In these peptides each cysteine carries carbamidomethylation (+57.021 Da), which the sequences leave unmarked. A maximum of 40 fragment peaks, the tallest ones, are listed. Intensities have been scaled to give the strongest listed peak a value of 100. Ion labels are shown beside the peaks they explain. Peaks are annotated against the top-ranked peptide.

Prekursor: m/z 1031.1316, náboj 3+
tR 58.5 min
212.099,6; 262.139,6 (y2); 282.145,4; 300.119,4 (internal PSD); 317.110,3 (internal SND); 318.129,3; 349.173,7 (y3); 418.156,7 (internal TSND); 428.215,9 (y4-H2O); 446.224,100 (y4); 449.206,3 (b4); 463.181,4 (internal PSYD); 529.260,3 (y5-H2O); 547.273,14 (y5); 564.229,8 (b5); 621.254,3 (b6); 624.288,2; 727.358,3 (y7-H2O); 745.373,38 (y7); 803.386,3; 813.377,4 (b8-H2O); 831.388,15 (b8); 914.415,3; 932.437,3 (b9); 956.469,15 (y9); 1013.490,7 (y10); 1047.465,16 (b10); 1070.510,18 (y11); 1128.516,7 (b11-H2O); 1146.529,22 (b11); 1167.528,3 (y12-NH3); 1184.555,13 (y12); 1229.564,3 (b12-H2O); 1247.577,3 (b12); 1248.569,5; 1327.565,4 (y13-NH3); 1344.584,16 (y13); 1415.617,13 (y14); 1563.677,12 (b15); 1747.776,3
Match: TPSYDGPITDVTSNDLACNGGPNPTTPSDK (high, 99%)
Modifications: only the fixed ones; Molecular formula: C128H199N35O52S; Calculated monoisotopic mass: 3090.3724 Da; Matched intensity: 93%; Cleavages seen: 20 of 29; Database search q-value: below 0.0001; Taxon: Sordaria macrospora; Measured neutral mass: 3090.373 Da; Residues whose order the peaks leave open: T1-Y4, P7-I8, S13-D15, P22-N23, P24-T25, D29-K30

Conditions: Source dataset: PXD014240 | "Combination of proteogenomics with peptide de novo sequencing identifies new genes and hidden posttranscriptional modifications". Species sampled: Sordaria macrospora. Proteogenomics study refining the genome annotation of the model fungus Sordaria macrospora by combining database searches, six-frame translation and de novo peptide sequencing. Wild-type mycelium was grown in different media (BMM, CM, SWG) and for different times (2 to 7 days) to cover developmental and physiological states, including detection of A-to-I RNA editing events. Recorded for this sample: strain: R19027 (wild type); genotype: wild type; genome: PRJNA391581; material: mycelium; time: 7 days; medium: BMM liquid medium; method: trypsin digestion, pH 8. Digested with trypsin.